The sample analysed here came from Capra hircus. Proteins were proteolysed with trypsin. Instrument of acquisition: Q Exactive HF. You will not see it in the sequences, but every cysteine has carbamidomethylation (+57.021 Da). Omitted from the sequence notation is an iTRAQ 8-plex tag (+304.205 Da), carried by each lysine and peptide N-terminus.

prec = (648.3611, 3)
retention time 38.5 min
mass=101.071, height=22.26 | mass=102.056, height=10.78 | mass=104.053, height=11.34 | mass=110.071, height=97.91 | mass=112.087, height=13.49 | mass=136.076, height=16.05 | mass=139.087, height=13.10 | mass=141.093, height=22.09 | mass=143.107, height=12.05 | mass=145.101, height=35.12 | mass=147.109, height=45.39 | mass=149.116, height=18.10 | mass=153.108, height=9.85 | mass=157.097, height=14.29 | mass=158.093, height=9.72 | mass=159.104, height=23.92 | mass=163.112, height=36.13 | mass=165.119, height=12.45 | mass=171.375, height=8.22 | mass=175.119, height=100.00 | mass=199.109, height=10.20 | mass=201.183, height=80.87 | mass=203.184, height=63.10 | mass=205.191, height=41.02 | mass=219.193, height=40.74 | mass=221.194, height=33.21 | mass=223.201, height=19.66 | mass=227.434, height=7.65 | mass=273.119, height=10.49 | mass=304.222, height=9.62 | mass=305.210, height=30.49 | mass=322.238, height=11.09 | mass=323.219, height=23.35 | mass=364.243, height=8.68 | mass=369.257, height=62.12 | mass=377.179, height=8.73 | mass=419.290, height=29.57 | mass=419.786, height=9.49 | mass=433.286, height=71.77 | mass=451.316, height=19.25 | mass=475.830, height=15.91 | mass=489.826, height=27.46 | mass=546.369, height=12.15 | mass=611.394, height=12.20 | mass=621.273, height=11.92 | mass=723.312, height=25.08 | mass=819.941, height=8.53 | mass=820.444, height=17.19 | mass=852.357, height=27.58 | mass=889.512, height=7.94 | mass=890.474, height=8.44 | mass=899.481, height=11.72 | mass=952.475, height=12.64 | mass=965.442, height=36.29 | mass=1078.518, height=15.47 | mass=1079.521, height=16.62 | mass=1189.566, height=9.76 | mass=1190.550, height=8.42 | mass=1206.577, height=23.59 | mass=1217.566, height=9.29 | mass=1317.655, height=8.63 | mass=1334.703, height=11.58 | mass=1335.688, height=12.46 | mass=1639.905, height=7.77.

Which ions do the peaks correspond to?
175.119  y1 +R
377.179  y3 +SD
723.312  y6 +SMQ
852.357  y7 +E
965.442  y8 +L
1078.518  y9 +I
1206.577  y10 +Q
369.257  b1 2+ +K
433.286  b2 2+ +Q
489.826  b3 2+ +I
546.369  b4 2+ +L
158.093  y1-NH3
273.119  y2-NH3
1189.566  y10-NH3
101.071  immonium Q
102.056  immonium E
104.053  immonium M
112.087  immonium R-NH3
305.210  whole tag
1079.521  y9 isotope

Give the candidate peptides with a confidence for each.
1) KQILESMQSDR, probability 99%

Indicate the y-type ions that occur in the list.
y1, y3, y6, y7, y8, y9 and y10.